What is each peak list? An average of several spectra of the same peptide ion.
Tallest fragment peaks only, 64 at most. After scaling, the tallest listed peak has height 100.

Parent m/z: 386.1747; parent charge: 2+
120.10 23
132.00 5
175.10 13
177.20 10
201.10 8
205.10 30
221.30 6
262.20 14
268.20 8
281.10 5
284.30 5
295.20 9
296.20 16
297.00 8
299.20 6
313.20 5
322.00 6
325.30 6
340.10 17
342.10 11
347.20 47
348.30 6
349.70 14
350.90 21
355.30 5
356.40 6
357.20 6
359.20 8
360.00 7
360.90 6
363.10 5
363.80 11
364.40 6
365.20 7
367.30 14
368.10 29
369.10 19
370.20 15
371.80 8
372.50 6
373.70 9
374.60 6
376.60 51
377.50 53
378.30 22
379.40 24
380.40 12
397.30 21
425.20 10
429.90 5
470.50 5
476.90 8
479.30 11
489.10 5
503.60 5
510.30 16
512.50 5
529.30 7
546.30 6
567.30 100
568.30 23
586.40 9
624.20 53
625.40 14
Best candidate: FGGYGDR (fairly high, 95%)
Elemental formula: C34H46N10O11
Calculated monoisotopic mass: 770.3348 Da
Intensity explained: 39%
Protein: Uncharacterized kinase mug58 (mug58, Q9UUH3)
Location: 123-129
Identified fragments: 175.10: y1+; 177.20: a2+; 205.10: b2+; 262.20: b3+; 347.20: y3+; 377.50: precursor-H2O++; 425.20: b4+; 510.30: y4+; 567.30: y5+; 568.30: y5+ isotope; 624.20: y6+

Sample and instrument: The analysed material came from Schizosaccharomyces pombe. The experiment used CID for fragmentation. Expect fragment mass errors of up to 0.5 m/z.